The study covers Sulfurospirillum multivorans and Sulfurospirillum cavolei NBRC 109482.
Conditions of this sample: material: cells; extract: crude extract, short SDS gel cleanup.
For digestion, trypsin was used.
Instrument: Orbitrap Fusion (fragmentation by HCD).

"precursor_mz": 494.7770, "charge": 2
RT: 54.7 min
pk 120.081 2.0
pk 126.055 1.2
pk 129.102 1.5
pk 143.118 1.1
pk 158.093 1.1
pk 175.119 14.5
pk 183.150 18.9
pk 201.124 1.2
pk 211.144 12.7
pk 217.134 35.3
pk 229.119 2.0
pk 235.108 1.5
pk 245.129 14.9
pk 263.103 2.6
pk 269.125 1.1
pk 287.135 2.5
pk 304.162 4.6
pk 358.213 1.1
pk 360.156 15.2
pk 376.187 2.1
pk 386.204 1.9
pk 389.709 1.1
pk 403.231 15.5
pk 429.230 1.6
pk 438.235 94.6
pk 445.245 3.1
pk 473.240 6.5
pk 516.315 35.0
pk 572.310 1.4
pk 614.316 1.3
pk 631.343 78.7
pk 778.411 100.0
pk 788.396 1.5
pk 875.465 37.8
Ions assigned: 120.081 imm. F | 158.093 y1-NH3 | 175.119 y1 | 183.150 a2 | 201.124 internal DI-CO | 211.144 b2 | 217.134 internal PF-CO | 229.119 internal DI | 235.108 internal FD-CO | 245.129 internal PF | 263.103 internal FD | 287.135 y2-NH3 | 304.162 y2 | 358.213 b3 | 360.156 internal PFD | 376.187 internal FDI | 386.204 y3-NH3 | 389.709 y6^2 | 403.231 y3 | 429.230 y7-H2O^2 | 438.235 y7^2 | 445.245 a4 | 473.240 b4 | 516.315 y4 | 572.310 internal PFDIV | 614.316 y5-NH3 | 631.343 y5 | 778.411 y6 | 875.465 y7
Candidate peptides:
  LPFDIVER (confidence 99%)
Mods: none
Theoretical neutral mass: 987.5389 Da
Error: +0.5 ppm
Source protein: Plasminogen-binding protein PgbA N-terminal domain-containing protein (SMUL_2228, A0AA86APW5)
Protein positions: 256-263
Species: Sulfurospirillum multivorans
Precursor neutral mass: 987.539 Da